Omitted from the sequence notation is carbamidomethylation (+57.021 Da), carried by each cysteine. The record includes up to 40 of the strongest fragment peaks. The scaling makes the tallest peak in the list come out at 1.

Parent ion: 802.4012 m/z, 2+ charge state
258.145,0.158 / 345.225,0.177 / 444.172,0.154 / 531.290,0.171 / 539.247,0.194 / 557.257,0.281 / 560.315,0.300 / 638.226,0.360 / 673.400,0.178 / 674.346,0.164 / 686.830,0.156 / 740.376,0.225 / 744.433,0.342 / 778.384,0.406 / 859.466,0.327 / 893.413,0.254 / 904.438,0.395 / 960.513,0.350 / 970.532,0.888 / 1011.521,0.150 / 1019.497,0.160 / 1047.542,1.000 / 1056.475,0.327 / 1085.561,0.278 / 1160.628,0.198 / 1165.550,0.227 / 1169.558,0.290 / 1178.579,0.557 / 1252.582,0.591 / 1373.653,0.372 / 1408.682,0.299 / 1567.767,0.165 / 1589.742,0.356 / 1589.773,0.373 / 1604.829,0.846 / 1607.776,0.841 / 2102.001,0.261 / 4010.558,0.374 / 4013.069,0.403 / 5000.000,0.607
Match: YASILYDPQSQYR
Chance of being right: 90%
Elemental formula: C73H106N18O23; Error: +12.5 ppm; Bonds covered: 4 of 12; Precursor neutral mass: 1602.788 Da; Order not shown by the fragments: Y1-I4, P8-R13
Peak identities: y6 778.384, y7 893.413, y8 1056.475, y9 1169.558

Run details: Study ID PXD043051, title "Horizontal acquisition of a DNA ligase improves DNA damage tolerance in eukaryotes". The sample was obtained from Adineta vaga. The sample: material: whole animal soluble protein extract. Cleavage enzyme: trypsin. Data acquired on timsTOF Pro.